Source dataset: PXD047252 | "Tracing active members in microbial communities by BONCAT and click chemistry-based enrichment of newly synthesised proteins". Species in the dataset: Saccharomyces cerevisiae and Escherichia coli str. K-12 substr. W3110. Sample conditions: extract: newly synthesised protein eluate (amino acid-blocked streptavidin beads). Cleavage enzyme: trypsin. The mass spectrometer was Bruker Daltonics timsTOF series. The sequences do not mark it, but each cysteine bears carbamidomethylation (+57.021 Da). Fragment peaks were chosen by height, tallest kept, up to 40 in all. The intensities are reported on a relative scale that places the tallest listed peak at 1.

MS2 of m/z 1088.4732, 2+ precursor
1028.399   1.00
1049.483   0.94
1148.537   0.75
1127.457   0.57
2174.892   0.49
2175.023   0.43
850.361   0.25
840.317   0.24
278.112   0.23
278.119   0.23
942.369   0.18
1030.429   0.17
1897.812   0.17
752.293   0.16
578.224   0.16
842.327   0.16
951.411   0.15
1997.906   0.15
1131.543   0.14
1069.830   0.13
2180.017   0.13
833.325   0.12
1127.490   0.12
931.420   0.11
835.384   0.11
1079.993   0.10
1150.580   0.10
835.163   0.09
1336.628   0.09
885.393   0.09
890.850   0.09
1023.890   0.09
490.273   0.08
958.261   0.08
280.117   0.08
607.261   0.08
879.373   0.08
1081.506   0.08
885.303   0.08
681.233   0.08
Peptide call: GVLGYTEDDVVSTDFNGEVC, probable, 90%
Mods: only the fixed ones
Formula: C92H138N22O37S
Calculated mass: 2174.9314 Da
Error: +0.2 ppm
Intensity explained: 50%
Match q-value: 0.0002
Protein match: Glyceraldehyde-3-phosphate dehydrogenase A (gapA, P0A9B4)
Species: Escherichia coli
Specificity: one end was not made by the enzyme
Order taken from the database: G1-Y5, T6-D8, D9-V10, S12-T13, D14-F15, N16-E18
Fragment annotation:
mz,ion
278.119,y2
490.273,b5
578.224,y5
835.384,b8
840.317,y7
1028.399,y9
1049.483,b10
1127.457,y10
1148.537,b11
1336.628,b13
1997.906,b19